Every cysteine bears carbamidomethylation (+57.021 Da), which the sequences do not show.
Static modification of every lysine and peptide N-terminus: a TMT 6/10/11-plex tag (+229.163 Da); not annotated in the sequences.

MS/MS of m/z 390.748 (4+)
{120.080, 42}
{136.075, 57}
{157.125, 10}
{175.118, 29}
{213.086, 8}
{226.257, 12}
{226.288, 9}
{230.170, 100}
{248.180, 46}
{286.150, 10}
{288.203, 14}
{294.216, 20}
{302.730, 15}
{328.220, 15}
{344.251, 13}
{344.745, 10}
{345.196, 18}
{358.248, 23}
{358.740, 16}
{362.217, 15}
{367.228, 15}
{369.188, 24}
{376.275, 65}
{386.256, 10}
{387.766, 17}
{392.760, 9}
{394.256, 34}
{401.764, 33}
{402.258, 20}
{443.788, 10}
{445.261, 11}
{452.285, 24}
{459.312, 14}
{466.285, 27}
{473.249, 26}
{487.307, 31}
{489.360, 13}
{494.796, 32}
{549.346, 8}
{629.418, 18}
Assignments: y1 +K (376.275); y2 +T(-18.01) (459.312); y4 +GL (629.418); b1++ +K (294.216); b2++ +Q (358.248); b3++ +S (401.764); b4++ +E (466.285); b5++ +G (494.796); b3-H2O++ (392.760); cleaved tag (230.170)
ID: KQSEGLT(-18.01)K
Confidence in the match: 90%
Calculated monoisotopic mass: 1558.9651 Da | Intensity explained: 37% | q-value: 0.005 | Protein match: B-cell receptor-associated protein 31 (BCAP31, P51572) | Protein's organism: Homo sapiens | Neutral mass: 1558.963 Da

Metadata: Sample from Homo sapiens. Experimental condition: strain: SaOS-2; material: osteosarcoma cells; tmt mix: MST4 overexpression and empty vector control, three replicates each. Cleaved with trypsin. MS/MS on Orbitrap Fusion, fragmentation by HCD.